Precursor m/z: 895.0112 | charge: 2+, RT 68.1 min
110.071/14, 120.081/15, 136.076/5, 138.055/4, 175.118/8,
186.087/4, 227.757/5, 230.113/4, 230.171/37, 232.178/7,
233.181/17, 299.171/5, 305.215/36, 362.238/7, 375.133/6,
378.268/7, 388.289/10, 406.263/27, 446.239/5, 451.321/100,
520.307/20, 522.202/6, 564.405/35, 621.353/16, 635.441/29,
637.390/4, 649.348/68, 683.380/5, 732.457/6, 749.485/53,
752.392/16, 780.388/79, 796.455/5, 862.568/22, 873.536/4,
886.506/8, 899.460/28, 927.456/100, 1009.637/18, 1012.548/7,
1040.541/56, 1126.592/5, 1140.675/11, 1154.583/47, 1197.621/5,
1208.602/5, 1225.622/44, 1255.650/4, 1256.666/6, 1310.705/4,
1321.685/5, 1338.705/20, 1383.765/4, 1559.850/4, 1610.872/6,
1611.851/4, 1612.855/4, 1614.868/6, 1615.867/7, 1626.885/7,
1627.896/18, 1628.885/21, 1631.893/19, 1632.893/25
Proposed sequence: (tmtpro)-TNEMFINAIK(tmtpro), probability 99%
Formula: C68[13C]14H135N15[15N]4O22S
Precursor mass error: -1.3 ppm
Share of listed intensity explained: 78%
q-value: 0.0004
Measured neutral mass: 1788.008 Da
Marked peaks:
110.071/14 <unassigned>, 120.081/15 <imm(F)>, 136.076/5 <unassigned>, 138.055/4 <unassigned>, 175.118/8 <unassigned>,
186.087/4 <internal NA>, 227.757/5 <unassigned>, 230.113/4 <unassigned>, 230.171/37 <unassigned>, 232.178/7 <unassigned>,
233.181/17 <unassigned>, 299.171/5 <internal INA>, 305.215/36 <intact tag>, 362.238/7 <unassigned>, 375.133/6 <internal NEM>,
378.268/7 <a1>, 388.289/10 <unassigned>, 406.263/27 <b1>, 446.239/5 <internal FINA>, 451.321/100 <y1>,
520.307/20 <b2>, 522.202/6 <internal NEMF>, 564.405/35 <y2>, 621.353/16 <a3>, 635.441/29 <y3>,
637.390/4 <unassigned>, 649.348/68 <b3>, 683.380/5 <y9-H2O++>, 732.457/6 <y4-NH3>, 749.485/53 <y4>,
752.392/16 <a4>, 780.388/79 <b4>, 796.455/5 <unassigned>, 862.568/22 <y5>, 873.536/4 <unassigned>,
886.506/8 <precursor-NH3++>, 899.460/28 <a5>, 927.456/100 <b5>, 1009.637/18 <y6>, 1012.548/7 <a6>,
1040.541/56 <b6>, 1126.592/5 <a7>, 1140.675/11 <y7>, 1154.583/47 <b7>, 1197.621/5 <a8>,
1208.602/5 <b8-NH3>, 1225.622/44 <b8>, 1255.650/4 <unassigned>, 1256.666/6 <unassigned>, 1310.705/4 <a9>,
1321.685/5 <b9-NH3>, 1338.705/20 <b9>, 1383.765/4 <y9>, 1559.850/4 <unassigned>, 1610.872/6 <unassigned>,
1611.851/4 <unassigned>, 1612.855/4 <unassigned>, 1614.868/6 <unassigned>, 1615.867/7 <unassigned>, 1626.885/7 <unassigned>,
1627.896/18 <unassigned>, 1628.885/21 <unassigned>, 1631.893/19 <unassigned>, 1632.893/25 <unassigned>

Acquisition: The sample originates from Homo sapiens. Recorded for this sample: material: cells. Digestion was done with trypsin. Fragment ions were generated by HCD.